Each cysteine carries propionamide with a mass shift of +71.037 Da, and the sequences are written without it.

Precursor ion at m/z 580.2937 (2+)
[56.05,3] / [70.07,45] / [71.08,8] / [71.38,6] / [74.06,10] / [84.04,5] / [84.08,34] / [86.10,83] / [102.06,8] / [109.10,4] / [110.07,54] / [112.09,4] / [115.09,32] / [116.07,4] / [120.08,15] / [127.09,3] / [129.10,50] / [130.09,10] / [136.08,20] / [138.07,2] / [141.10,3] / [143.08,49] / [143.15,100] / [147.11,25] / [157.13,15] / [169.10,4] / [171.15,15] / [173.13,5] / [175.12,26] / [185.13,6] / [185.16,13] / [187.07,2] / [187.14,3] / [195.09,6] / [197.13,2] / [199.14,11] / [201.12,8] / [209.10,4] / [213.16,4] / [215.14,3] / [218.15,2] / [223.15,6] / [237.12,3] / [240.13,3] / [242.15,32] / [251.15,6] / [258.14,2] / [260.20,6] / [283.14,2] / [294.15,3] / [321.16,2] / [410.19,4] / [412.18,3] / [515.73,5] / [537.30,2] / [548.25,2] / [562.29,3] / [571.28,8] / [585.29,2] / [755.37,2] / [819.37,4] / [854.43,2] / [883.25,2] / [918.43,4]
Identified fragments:
mz,ion
147.11,y1 +K
218.15,y2 +A
571.28,y5 +EHS
819.37,y7 +TM(ox)
410.19,y7^2
918.43,y8 +V
143.08,b1 +(carb)-V
242.15,b2 +V
129.10,y1-H2O
130.09,y1-NH3
201.12,y2-NH3
755.37,y7-CH4SO
854.43,y8-CH4SO
115.09,a1
74.06,imm T
84.04,imm E-H2O
84.08,imm K-NH3
102.06,imm E
110.07,imm H
Proposed peptide: (carb)-VVVTM(ox)EHSAK
Probability: 90%
PTMs: carbamylation on the N-terminus and oxidation on M5; Monoisotopic mass: 1158.5703 Da; Error: +2.2 ppm; Share of listed intensity explained: 42%; From protein: Succinyl-CoA:3-ketoacid coenzyme A transferase 1, mitochondrial (OXCT1, P55809); Order taken from the database: T4-M5, E6-S8

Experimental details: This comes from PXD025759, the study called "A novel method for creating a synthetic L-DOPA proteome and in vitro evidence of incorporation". Source organism: Homo sapiens. The sample: strain: SH-SY5Y; material: cell lysate tryptic digest (pooled, untreated cells); treatment: tyrosinase conversion; dose: tyrosinase:peptide 1:1. Enzymatic digestion was performed using trypsin. The instrument was Q Exactive.